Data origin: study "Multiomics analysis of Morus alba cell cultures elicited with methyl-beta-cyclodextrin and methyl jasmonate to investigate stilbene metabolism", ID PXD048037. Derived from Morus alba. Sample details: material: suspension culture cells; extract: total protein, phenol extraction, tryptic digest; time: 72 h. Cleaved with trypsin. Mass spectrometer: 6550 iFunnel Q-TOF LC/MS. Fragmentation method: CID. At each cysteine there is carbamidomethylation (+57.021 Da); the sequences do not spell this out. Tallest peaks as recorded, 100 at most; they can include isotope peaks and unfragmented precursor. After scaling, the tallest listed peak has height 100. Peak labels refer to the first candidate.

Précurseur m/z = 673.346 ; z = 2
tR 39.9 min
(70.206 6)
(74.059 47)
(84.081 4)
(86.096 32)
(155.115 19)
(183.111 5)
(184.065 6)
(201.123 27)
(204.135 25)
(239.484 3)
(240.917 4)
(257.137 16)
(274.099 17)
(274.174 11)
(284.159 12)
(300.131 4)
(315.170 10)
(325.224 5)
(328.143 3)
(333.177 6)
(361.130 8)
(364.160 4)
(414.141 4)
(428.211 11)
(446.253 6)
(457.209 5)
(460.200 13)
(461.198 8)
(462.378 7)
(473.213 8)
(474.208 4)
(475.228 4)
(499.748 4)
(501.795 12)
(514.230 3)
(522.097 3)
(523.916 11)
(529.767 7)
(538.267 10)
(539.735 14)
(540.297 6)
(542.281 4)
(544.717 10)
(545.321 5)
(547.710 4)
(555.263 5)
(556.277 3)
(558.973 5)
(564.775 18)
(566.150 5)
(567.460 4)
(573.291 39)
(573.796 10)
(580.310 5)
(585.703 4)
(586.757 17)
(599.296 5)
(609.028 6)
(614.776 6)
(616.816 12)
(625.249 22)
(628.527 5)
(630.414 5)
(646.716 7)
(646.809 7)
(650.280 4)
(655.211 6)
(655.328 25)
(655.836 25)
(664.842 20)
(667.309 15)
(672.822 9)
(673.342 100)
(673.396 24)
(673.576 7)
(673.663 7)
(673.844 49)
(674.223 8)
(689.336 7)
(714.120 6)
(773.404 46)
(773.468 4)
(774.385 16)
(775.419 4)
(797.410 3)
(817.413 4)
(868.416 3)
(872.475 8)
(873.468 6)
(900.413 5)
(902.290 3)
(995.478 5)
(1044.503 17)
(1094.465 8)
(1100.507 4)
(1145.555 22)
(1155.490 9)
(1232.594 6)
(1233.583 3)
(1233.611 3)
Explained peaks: no assignments
First choice: no peptide assigned
Precursor neutral mass: 1344.677 Da